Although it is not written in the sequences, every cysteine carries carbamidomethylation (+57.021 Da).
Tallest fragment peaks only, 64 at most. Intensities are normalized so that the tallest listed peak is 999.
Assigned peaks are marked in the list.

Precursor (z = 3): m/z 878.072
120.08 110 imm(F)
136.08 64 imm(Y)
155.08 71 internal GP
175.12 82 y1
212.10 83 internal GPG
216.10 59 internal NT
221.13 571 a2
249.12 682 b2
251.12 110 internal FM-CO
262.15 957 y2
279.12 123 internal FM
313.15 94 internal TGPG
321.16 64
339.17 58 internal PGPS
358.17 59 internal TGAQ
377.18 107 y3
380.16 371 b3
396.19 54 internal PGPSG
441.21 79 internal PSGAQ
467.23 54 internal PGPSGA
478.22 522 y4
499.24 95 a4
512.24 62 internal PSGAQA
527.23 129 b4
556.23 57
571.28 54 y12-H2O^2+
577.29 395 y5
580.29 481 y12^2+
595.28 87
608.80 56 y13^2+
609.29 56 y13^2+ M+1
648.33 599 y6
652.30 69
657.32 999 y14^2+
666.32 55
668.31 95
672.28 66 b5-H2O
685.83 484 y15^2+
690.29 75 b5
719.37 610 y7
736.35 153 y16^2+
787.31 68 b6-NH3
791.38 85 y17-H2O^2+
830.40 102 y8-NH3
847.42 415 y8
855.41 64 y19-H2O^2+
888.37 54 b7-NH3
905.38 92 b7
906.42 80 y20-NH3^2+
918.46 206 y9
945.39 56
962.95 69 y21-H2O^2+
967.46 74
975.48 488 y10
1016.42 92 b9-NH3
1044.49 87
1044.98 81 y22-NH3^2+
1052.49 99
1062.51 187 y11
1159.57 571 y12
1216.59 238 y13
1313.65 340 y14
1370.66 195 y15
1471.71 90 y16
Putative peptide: TFMFYNTGAQTGPGPSGAQAAVTDSR
ID confidence: confident, 99%
Mods: none | Chemical formula: C113H170N32O39S | Intensity explained: 94% | Organism: Homo sapiens | Observed mass: 2631.194 Da | Stretches of unproven order: T1-F2, N6-T7, G8-Q10

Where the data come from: This one is from Homo sapiens. Acquired with HCD fragmentation.